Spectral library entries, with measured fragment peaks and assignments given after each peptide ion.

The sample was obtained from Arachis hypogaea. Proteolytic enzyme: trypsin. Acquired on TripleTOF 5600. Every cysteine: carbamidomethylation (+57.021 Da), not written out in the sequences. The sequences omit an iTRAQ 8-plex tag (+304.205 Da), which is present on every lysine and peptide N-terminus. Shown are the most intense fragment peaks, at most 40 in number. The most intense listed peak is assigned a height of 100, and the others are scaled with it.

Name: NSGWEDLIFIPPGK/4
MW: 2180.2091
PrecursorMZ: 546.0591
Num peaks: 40
130.059 23
136.072 28
143.096 16
147.103 15
159.088 100
201.179 28
219.193 32
221.191 15
227.109 12
305.201 16
305.213 18 intact tag
316.143 12
342.208 13 internal-DLI
351.711 18
404.268 13
418.297 43
419.247 28
419.260 13 b1
451.323 69 y1
506.286 15 b2
508.338 48 y2
548.366 12
563.297 12
563.316 47 b3
566.339 23
581.368 41
605.384 40
605.392 62 y3
605.421 17
680.441 14
702.441 44
702.449 48 y4
749.406 16 b4
878.448 15 b5
993.450 49 b6
993.480 51
993.543 12
994.500 16
1106.552 26 b7
1106.599 16
Certainty: confident, 99%

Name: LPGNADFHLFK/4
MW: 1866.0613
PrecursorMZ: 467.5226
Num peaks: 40
110.066 97
127.083 13
141.090 22
143.096 39
145.094 29
145.104 18
147.103 19
155.077 20
161.105 11
163.104 12
172.069 12
201.179 64
203.179 22
205.185 12
219.189 39
251.149 16
269.122 31
285.132 27
304.225 46
305.200 74
305.208 52
340.163 22 internal-PGNA
390.298 25 a1
392.156 15
400.155 12
418.294 100 b1
419.306 18
451.317 67 y1
455.188 24 internal-PGNAD
598.390 91 y2
642.266 12
711.464 39 y3
711.491 26
739.316 12
739.326 12
739.343 12
848.544 11 y4
1352.761 19
1449.794 15 y10
1449.834 13
Certainty: confident, 99%

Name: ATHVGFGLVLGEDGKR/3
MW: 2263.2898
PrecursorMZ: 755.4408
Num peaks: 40
110.069 29 immonium H
136.072 15
141.090 17
143.101 16
145.103 12
147.105 16
159.104 14
161.106 12
163.105 22
187.077 11
188.107 14
201.180 46
219.185 27
219.197 11
234.132 20
259.089 28
305.207 33
376.252 30 b1
404.279 11
451.310 28
459.297 9
477.292 20 b2
530.307 15
614.350 13
614.359 32 b3
616.335 10
664.429 20 y3
664.455 17
713.437 15 b4
965.544 23 y6
974.534 29 b7
980.562 13
1078.614 22 y7
1087.609 11 b8
1177.722 9
1186.690 9 b9
1347.809 9 y10
1509.978 16
2046.124 14
2264.289 100 precursor
Certainty: confident, 99%

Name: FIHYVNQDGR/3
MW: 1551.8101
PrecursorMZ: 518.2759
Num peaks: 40
110.067 100
136.069 14
138.032 10
141.096 13
143.097 23
145.098 23
147.102 12
153.104 10
159.097 10
160.089 11
161.105 13
162.091 16
163.093 26
163.107 21
165.112 15
166.098 16
175.115 9
187.086 15
189.086 18
191.093 11
201.178 47
203.180 13
205.185 10
219.191 29
221.191 9
232.136 25 y2
252.141 10
305.203 21
323.217 22
351.715 9 b3(2+)
404.277 47
424.284 11 a1
451.311 26
452.279 66 b1
565.377 12
566.370 9
589.269 16 y5
669.421 10
688.333 17 y6
851.413 18 y7
Certainty: confident, 98%

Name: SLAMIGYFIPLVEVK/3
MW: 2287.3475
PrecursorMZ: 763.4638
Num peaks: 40
136.075 79 immonium Y
143.100 39
159.092 84
163.108 28
183.150 46
191.104 25
201.180 62
211.144 49
219.191 43
231.118 29
255.089 82
259.091 35
305.216 30 intact tag
418.299 27
451.313 95 y1
451.335 71
452.278 30
482.275 29
522.357 40
550.394 25 y2
576.370 57 b3
581.332 59
679.442 35 y3
680.390 65
680.427 38
707.421 49 b4
778.526 43
820.511 32 b5
866.457 33
866.527 38
877.504 32 b6
877.531 33
877.558 27
878.527 46
988.651 49 y6
1040.561 25 b7
1040.604 100
1187.666 52 b8
1187.707 27
2183.155 28
Certainty: confident, 98%